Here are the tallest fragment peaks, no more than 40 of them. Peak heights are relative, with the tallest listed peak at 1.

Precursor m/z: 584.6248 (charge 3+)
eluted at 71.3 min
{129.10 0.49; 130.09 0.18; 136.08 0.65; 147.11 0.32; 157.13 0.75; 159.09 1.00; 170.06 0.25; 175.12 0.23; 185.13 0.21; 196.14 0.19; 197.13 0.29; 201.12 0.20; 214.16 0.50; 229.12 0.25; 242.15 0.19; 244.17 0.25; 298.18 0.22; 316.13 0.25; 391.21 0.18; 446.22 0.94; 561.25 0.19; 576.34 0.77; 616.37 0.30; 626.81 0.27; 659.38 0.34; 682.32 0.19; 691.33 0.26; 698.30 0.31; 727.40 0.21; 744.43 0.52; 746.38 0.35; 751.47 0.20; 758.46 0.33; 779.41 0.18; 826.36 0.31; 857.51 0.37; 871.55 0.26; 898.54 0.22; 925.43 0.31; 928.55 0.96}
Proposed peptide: ALWEVEVVQHDPC[Propionamide]R
Conf.: leaning, 75%
Other candidates: none found
Precursor neutral mass: 1750.853 Da
Ions assigned: 157.13 [a2] | 159.09 [imm W] | 175.12 [y1] | 185.13 [b2] | 446.22 [y3] | 561.25 [y4] | 626.81 [y10++] | 682.32 [y11-H2O++] | 691.33 [y11++] | 698.30 [y5] | 826.36 [y6] | 925.43 [y7]

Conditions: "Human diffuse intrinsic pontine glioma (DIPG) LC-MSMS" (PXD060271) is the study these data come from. Origin (species): Homo sapiens. Recorded for this sample: material: cells; extract: anti-Flag immunoprecipitation. Digestion enzyme: trypsin. Spectra were acquired by HCD fragmentation; the instrument was Q Exactive HF.